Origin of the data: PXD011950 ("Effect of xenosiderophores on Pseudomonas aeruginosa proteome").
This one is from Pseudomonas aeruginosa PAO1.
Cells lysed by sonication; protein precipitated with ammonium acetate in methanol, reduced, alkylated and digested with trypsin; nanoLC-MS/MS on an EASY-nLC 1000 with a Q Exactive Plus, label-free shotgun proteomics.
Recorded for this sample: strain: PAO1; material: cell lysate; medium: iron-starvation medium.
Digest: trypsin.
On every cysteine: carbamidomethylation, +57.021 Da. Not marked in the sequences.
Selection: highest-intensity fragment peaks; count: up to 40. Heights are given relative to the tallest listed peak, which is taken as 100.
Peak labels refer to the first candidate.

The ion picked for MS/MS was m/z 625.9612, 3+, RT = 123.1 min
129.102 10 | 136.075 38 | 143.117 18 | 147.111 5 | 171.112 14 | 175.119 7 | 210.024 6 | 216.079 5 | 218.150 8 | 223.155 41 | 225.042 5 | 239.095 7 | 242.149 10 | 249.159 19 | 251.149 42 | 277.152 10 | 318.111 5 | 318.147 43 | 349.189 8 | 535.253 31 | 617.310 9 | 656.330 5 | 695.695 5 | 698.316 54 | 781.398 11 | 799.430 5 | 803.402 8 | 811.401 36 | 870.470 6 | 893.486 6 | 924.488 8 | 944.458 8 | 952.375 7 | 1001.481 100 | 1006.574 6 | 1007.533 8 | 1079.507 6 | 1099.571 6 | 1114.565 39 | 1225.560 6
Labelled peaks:
y1	147.111
y2	218.150
y3	349.189
y5	535.253
y6	698.316
y7	811.401
y8	924.488
b2	171.112
b3	242.149
y1-H2O	129.102
a2	143.117
GEM internal	318.111
immonium Y	136.075
Proposed sequence: AVAFMMDDALLYGEMAK (almost certain)
Molecular formula: C83H130N18O25S3
Theoretical neutral mass: 1874.8617 Da
Error: +0.1 ppm
Share of listed intensity explained: 37%
Cleavages seen: 9 of 16
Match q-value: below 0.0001
Precursor neutral mass: 1874.862 Da
Order not shown by the fragments: A1-V2, F4-A9, G13-E14